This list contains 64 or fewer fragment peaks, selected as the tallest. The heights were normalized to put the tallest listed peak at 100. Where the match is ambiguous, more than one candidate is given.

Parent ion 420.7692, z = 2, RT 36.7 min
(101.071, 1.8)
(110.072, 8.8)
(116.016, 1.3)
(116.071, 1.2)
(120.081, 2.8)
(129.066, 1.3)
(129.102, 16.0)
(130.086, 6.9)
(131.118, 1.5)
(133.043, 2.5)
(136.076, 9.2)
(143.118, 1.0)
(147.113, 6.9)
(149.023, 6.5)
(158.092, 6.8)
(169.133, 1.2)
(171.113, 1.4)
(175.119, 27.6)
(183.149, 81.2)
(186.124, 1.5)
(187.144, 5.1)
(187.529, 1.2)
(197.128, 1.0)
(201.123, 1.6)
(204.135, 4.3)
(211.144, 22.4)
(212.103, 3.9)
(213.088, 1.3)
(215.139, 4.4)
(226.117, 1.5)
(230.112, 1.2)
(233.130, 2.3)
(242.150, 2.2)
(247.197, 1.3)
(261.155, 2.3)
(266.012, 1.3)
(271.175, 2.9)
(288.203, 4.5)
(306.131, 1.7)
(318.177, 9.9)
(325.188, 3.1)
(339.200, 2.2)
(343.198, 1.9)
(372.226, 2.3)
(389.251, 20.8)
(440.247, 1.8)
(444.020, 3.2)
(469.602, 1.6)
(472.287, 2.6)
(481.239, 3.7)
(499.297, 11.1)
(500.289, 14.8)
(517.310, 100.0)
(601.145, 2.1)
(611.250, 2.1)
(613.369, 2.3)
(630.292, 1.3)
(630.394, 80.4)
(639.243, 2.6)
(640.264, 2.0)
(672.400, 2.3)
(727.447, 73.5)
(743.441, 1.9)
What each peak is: 101.071 Imm-Q; 158.092 y1-NH3; 175.119 y1; 183.149 a2; 187.144 int TI-CO; 197.128 int TI-H2O; 211.144 b2; 212.103 int QT-H2O; 215.139 int TI; 230.112 int QT; 242.150 int IQ; 271.175 y2-NH3; 288.203 y2; 325.188 int IQT-H2O; 343.198 int IQT; 372.226 y3-NH3; 389.251 y3; 440.247 int PIQT; 499.297 y4-H2O; 517.310 y4; 613.369 y5-NH3; 630.394 y5; 727.447 y6
Best hit: LPIQTIR
ID confidence: high
Molecular formula: C38H69N11O10; Calculated mass: 839.5229 Da; Precursor error: +1.1 ppm; Share of listed intensity explained: 77%; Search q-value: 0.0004; Source protein: Alpha/beta hydrolase (FUT82_04510, A0A0B7GWL1); Position in protein: 25-31; Neutral mass: 839.524 Da; Stretches of unproven order: none

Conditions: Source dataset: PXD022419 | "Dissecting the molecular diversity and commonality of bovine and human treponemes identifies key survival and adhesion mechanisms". Sample conditions: material: cell pellet. Enzymatic digestion was performed using trypsin. What were the spectra measured on? Q Exactive.